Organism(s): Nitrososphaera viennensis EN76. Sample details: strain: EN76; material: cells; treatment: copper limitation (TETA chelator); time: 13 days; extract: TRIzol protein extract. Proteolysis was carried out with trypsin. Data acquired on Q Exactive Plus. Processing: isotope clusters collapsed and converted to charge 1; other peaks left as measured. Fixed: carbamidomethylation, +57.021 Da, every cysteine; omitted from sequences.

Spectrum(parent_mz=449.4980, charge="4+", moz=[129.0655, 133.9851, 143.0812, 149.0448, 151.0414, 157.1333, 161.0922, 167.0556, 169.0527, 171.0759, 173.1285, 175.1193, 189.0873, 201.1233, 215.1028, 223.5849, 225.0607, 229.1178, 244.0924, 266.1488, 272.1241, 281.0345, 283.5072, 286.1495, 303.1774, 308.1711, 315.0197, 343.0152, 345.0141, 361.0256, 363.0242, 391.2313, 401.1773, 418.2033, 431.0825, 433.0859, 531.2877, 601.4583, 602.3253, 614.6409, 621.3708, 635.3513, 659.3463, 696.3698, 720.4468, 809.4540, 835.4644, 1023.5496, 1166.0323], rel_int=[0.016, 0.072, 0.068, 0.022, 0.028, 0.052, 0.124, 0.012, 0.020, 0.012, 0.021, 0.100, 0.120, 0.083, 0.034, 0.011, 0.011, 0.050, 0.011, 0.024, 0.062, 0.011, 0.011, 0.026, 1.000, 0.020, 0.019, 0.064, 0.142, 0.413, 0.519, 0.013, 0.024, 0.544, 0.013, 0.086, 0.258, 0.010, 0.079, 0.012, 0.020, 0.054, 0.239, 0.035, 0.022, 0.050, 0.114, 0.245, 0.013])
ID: STTVGHLLVDLGAIDQR
Confidence in the match: confident, 99%
Elemental formula: C77H131N23O26; Calculated monoisotopic mass: 1793.9636 Da; Backbone bonds with an ion: 10 of 16; Protein's organism: Nitrososphaera viennensis; Order not fixed by the main ion series: S1-T2, T3-L7, V9-D10
Peaks accounted for:
y(2)+	303.1774
y(3)+	418.2033
y(4)+	531.2877
b(10)+	1023.5496
y(6)+	659.3463
a(2)+	161.0922
b(2)+	189.0873
y(1)+	175.1193
internal-TV	201.1233
y(5)+	602.3253
b(3)-H2O+	272.1241
internal-DL	229.1178
b(8)+	809.4540
b(7)+	696.3698
internal-VD	215.1028
y(2)-NH3+	286.1495
y(4)++	266.1488
y(3)-NH3+	401.1773
internal-TV-CO	173.1285
internal-GHL	308.1711
internal-GA	129.0655
b(2)-H2O+	171.0759
internal-DQ	244.0924